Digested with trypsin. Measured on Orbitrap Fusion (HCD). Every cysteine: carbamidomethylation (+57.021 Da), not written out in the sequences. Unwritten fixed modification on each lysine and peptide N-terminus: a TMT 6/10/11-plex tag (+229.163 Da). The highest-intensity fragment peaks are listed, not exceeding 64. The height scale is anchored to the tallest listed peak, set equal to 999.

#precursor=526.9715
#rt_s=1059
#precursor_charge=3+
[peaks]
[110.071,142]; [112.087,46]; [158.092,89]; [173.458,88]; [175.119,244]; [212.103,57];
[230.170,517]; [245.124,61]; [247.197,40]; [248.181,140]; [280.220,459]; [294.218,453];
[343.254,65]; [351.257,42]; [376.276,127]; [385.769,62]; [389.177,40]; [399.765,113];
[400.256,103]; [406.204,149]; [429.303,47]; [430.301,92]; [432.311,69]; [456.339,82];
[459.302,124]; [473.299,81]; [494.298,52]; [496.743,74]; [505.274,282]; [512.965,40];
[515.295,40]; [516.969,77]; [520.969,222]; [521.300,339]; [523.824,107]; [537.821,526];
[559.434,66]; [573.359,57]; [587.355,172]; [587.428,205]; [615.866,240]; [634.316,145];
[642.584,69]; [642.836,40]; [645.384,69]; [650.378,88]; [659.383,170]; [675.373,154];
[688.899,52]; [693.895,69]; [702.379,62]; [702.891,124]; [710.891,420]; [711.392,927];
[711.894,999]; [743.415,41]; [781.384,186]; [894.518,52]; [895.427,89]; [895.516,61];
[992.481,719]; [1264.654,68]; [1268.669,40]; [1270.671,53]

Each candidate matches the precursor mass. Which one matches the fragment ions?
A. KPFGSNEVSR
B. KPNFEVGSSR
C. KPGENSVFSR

B - KPNFEVGSSR. Count of matched b and y ions: 8 for A, 17 for B and 8 for C.

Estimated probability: 99%
Marked peaks: R-NH3 immonium 112.09, y1-NH3+ 158.09, y1+ 175.12, int. PN 212.10, whole tag 230.17, y2-NH3+ 245.12, b1++ 294.22, y4-NH3+ 389.18, b3++ 399.77, y4+ 406.20, b4++ 473.30, y9++ 496.74, y5+ 505.27, p-H2O+++ 520.97, p-NH3+++ 521.30, b5++ 537.82, a1+ 559.43, b6++ 587.36, b1+ 587.43, b7++ 615.87, y6+ 634.32, b8-H2O++ 650.38, b8++ 659.38, b9-H2O++ 693.90, b9++ 702.89, y7+ 781.38, y8+ 895.43, y9+ 992.48